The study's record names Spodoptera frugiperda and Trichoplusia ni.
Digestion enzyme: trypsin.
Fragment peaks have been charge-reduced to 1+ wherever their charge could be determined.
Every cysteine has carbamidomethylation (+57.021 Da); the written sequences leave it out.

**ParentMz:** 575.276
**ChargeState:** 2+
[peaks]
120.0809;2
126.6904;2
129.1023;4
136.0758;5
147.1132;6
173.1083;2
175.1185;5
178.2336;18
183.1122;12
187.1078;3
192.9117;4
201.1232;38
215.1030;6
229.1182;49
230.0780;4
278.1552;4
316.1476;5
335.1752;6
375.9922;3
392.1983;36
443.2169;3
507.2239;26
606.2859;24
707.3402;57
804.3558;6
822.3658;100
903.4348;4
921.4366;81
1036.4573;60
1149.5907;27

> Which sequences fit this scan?
- LDVDTVN(+0.98)GGMK, confident

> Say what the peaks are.
| m/z | ion |
|---|---|
| 129.1023 | y1-H2O |
| 147.1132 | y1 |
| 187.1078 | int(DV-CO) |
| 201.1232 | a2 |
| 215.1030 | int(DV) |
| 229.1182 | b2 |
| 230.0780 | int(N(+0.98)GG) |
| 278.1552 | y2 |
| 335.1752 | y3 |
| 392.1983 | y4 |
| 443.2169 | b4 |
| 507.2239 | y5 |
| 606.2859 | y6 |
| 707.3402 | y7 |
| 804.3558 | y8-H2O |
| 822.3658 | y8 |
| 903.4348 | y9-H2O |
| 921.4366 | y9 |
| 1036.4573 | y10 |

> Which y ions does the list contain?
y1, y2, y3, y4, y5, y6, y7, y8, y9 and y10.